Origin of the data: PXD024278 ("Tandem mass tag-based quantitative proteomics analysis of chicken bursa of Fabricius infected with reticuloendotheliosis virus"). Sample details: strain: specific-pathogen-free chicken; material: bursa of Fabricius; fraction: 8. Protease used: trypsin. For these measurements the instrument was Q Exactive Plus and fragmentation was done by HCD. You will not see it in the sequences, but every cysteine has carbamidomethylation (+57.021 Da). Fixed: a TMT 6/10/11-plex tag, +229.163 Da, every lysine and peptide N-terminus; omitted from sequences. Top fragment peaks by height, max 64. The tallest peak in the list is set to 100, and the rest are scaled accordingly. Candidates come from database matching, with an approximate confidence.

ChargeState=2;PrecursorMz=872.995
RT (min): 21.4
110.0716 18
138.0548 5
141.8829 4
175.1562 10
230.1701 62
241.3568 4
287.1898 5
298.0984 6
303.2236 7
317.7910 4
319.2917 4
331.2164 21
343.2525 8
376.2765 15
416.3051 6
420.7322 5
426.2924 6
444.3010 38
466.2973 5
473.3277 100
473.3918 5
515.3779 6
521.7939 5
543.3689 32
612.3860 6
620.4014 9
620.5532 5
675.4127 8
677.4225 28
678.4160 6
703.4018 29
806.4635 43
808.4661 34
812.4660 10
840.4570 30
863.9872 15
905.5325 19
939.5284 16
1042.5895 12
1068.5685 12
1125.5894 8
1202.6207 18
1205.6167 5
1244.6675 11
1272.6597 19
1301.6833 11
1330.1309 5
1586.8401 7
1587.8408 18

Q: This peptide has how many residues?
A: A total of 11 residues.

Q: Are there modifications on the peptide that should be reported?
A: None.

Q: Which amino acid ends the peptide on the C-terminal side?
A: Lysine, i.e. K.

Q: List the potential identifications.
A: TIVCHVEGFPK
Confidence in the match: 0.99
Runners-up: nothing close

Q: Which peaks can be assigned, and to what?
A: y1 376.2765, y2 473.3277, y3 620.4014, y4 677.4225, y5 806.4635, y6 905.5325, y7 1042.5895, y7^2 521.7939, y8 1202.6207, y9 1301.6833, b1 331.2164, b2 444.3010, b3 543.3689, b4 703.4018, b5 840.4570, b5^2 420.7322, b6 939.5284, b7 1068.5685, b8 1125.5894, b9 1272.6597, b2-H2O 426.2924, a1 303.2236, a2 416.3051, a3 515.3779, a5 812.4660, a9 1244.6675, precursor-H2O^2 863.9872, CH internal 298.0984, imm. H 110.0716, intact tag 230.1701

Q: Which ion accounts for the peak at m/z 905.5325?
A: m/z 905.5325: y6, the last 6 residues (VEGFPK), charge 1+.

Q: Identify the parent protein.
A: CD166 antigen (ALCAM, P42292), residues 437 to 447.

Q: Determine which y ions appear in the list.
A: y1, y2, y3, y4, y5, y6, y7, y8 and y9.

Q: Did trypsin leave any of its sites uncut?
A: None.